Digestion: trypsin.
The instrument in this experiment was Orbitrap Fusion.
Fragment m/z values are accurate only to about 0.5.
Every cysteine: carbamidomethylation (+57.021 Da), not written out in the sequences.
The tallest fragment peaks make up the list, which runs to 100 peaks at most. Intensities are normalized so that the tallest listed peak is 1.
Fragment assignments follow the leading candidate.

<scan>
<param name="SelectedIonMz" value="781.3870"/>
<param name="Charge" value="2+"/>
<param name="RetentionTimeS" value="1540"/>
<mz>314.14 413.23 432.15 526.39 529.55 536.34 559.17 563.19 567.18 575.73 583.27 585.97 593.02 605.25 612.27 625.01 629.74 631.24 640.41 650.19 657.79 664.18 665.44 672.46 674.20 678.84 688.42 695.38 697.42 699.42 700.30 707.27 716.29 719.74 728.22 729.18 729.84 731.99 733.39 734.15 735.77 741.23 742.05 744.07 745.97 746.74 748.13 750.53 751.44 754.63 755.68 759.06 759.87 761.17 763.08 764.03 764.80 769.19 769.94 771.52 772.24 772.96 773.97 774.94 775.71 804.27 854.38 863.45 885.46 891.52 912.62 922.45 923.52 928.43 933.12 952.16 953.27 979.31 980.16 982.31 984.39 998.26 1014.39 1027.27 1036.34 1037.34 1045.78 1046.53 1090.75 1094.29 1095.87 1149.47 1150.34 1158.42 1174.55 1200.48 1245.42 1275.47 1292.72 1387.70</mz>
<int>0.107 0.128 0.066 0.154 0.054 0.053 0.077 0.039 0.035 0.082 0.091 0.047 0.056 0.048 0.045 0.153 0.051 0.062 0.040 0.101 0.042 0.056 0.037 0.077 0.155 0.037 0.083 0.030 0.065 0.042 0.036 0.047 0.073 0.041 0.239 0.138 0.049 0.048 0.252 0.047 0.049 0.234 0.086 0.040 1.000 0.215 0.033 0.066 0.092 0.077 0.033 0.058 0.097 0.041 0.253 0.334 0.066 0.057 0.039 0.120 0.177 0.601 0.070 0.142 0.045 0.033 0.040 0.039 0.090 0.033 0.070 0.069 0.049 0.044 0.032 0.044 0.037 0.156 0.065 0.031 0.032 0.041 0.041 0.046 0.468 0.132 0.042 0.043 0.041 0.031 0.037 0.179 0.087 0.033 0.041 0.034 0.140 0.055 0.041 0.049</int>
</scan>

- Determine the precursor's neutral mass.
  The neutral mass is 1560.759 Da, from (m/z − 1.00728) × 2.

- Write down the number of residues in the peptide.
  Residues: 16.

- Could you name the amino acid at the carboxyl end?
  R, that is, arginine.

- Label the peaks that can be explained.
  432.15	y4
650.19	y6 +AM[+15.9949]
751.44	y7 +T
922.45	y9 +GN
979.31	y10 +G
1036.34	y11 +G
1149.47	y12 +I
575.73	y12++
625.01	y13++ +V
674.20	y14++ +V
314.14	b3 +DVV
413.23	b4 +V
526.39	b5 +I
583.27	b6 +G
640.41	b7 +G
697.42	b8 +G
912.62	b10 +NT
1245.42	b13 +AM[+15.9949]D
1387.70	b15 +AA
733.39	y7-H2O
612.27	a7
772.24	precursor-H2O++
923.52	y9 13C
980.16	y10 13C
1037.34	y11 13C
1150.34	y12 13C

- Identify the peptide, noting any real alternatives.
  DVVVIGGGNTAM[+15.9949]DAAR, near certain, 99%

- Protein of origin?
  Selenate reductase subunit YgfK (B2M23_18870, A0AAC9QXC5), residues 668 to 683 (not unique: other genes encoding it, 2).

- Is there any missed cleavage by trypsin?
  No missed cleavages.

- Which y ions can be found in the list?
  y4, y6, y7, y9, y10, y11, y12, y13 and y14.